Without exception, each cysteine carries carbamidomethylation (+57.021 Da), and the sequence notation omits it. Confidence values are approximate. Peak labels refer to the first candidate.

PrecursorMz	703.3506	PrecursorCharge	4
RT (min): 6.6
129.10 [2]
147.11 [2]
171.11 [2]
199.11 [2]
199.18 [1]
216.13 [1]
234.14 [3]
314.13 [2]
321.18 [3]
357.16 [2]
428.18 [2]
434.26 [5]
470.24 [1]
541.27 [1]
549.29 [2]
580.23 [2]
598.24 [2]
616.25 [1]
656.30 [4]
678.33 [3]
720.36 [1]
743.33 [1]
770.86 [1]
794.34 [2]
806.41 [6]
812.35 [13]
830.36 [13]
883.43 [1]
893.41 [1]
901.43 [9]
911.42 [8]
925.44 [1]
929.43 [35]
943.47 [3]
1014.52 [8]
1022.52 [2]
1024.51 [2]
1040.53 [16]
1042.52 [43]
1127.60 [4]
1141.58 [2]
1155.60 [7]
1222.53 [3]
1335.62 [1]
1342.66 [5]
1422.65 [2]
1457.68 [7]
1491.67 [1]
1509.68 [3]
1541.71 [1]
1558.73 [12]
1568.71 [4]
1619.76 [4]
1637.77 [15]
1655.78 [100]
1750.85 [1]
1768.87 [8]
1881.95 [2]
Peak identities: 1655.78 is y15; 1042.52 is b10; 929.43 is b9; 1040.53 is y9; 1637.77 is y15-H2O; 830.36 is b8; 812.35 is b8-H2O; 1558.73 is y14; 901.43 is a9; 1768.87 is y16; 1014.52 is a10; 911.42 is b9-H2O; 1457.68 is y13; 1155.60 is b11; 1342.66 is y12; 434.26 is y4; 1127.60 is a11; 656.30 is b6; 678.33 is y6; 321.18 is y3; 234.14 is y2; 1141.58 is y10; 1881.95 is y17; 549.29 is y5; 199.11 is int(PT); 314.13 is int(PTD); 171.11 is int(PT-CO); 1024.51 is b10-H2O; 129.10 is y1-H2O; 147.11 is y1; 428.18 is int(PTDN); 1022.52 is y9-H2O; 743.33 is b7; 1750.85 is y16-H2O; 616.25 is int(PTDNST); 1541.71 is y14-NH3; 541.27 is b5; 770.86 is y14-H2O^2; 216.13 is y2-H2O; 925.44 is b18-H2O^2
What it could be:
  GTRPEDSSVLIPTDNSTPHKEDLSSK (secure, 99%)
Modified residues: none; Explained intensity: 90%; Cleavages seen: 18 of 25; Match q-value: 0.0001

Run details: The enzyme used for digestion was trypsin. Data were collected on Orbitrap Fusion Lumos.